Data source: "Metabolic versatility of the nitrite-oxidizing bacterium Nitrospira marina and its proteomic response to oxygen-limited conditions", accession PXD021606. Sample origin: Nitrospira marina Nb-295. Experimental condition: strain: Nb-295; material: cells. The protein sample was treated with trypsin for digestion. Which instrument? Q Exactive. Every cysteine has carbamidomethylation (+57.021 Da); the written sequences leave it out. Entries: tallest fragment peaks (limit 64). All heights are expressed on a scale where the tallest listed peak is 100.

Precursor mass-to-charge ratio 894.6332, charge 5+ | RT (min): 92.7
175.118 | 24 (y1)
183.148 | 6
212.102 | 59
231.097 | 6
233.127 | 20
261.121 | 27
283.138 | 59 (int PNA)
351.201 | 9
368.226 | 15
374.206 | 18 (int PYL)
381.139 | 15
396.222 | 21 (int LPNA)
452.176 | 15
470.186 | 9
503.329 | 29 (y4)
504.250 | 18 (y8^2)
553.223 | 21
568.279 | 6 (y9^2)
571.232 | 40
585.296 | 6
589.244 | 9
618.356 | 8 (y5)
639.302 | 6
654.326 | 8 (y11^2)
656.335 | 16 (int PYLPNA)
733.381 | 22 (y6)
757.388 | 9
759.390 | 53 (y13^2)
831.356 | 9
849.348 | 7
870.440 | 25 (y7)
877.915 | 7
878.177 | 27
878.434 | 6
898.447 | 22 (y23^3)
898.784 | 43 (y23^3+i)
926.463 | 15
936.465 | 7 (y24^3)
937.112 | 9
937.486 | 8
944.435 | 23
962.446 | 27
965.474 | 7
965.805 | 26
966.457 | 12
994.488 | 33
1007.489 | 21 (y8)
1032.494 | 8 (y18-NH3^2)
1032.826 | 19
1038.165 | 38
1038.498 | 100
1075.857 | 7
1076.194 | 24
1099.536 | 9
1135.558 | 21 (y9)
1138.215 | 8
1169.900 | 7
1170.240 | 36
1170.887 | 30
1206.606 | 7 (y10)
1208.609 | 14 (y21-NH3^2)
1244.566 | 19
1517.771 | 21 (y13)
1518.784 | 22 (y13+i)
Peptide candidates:
#1 GPECTPYLPNAIM(+15.99)TTNPYVRPDDYGIPITAQHHDDKTVR	possible, 60%
#2 GP(+15.99)ECTPYLPNAIMTTNPYVRPDDYGIPITAQHHDDKTVR	unlikely, 5%
#3 GPECTP(+15.99)YLPNAIMTTNPYVRPDDYGIPITAQHHDDKTVR	unlikely, 5%
#4 GPECTPYLP(+15.99)NAIMTTNPYVRPDDYGIPITAQHHDDKTVR	unlikely, 5%
These differ only in where the modification sits.